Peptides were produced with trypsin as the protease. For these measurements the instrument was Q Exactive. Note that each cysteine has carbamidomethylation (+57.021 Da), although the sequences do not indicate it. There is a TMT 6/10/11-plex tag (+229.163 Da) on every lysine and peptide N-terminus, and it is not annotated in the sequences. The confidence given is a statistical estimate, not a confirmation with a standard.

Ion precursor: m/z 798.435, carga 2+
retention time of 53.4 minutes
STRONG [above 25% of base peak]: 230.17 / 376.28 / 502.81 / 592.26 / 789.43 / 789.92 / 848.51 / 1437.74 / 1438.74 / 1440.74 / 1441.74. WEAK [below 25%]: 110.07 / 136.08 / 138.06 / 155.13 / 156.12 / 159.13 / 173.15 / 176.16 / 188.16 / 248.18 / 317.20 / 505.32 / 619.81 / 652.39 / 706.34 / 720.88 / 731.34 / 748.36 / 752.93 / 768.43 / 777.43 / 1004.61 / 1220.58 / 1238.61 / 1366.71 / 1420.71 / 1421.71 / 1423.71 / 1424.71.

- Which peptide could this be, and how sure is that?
  SCDRPVFEK (firm, 99%)

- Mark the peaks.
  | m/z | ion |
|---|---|
| 230.17 | tag ion |
| 789.92 | precursor-17^2 |
| 502.81 | y6^2 |
| 592.26 | b3 |
| 848.51 | y5 |
| 376.28 | y1 |
| 789.43 | precursor-18^2 |
| 748.36 | b4 |
| 1004.61 | y6 |
| 1220.58 | b8 |
| 652.39 | y3 |
| 317.20 | b1 |
| 505.32 | y2 |
| 731.34 | b4-17 |

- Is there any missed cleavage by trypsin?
  Count: 0.

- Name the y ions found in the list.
  y1, y2, y3, y5 and y6.

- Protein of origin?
  Complement factor H (CFH, Q28085), residues 506 to 514; it is shared, with other genes numbering 1.

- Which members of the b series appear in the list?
  b1, b3, b4 and b8.